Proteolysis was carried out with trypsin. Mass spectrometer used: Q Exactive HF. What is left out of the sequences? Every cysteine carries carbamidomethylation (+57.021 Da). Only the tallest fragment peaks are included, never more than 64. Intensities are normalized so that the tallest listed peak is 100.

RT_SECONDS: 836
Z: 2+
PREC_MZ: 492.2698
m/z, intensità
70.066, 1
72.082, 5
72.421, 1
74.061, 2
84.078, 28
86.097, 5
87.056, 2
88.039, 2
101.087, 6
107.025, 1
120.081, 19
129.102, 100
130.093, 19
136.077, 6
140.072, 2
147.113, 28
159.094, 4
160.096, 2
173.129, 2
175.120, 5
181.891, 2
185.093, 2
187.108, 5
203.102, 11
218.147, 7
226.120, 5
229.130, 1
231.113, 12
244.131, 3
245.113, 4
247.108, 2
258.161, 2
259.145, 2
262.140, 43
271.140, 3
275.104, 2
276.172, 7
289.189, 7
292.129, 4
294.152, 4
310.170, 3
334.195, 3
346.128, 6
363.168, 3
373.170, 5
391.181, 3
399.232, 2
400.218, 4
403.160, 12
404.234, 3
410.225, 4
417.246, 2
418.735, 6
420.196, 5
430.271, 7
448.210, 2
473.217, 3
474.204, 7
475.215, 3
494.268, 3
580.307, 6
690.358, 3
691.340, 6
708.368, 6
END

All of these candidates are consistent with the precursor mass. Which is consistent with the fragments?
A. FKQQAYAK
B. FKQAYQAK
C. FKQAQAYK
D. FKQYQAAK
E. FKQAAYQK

D fits best. How many b and y ions does each candidate match? 7 for A, 7 for B, 6 for C, 9 for D and 6 for E.

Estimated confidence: very high, 99%
Peaks accounted for: imm. F = 120.081, y1-H2O = 129.102, imm. Y = 136.077, y1 = 147.113, y2 = 218.147, b2-H2O = 258.161, b2-NH3 = 259.145, int(QAA) = 271.140, b2 = 276.172, y3 = 289.189, int(YQA) = 363.168, y4-NH3 = 400.218, b3 = 404.234, y7-NH3++ = 410.225, y4 = 417.246, y7++ = 418.735, y5 = 580.307, y6-NH3 = 691.340, y6 = 708.368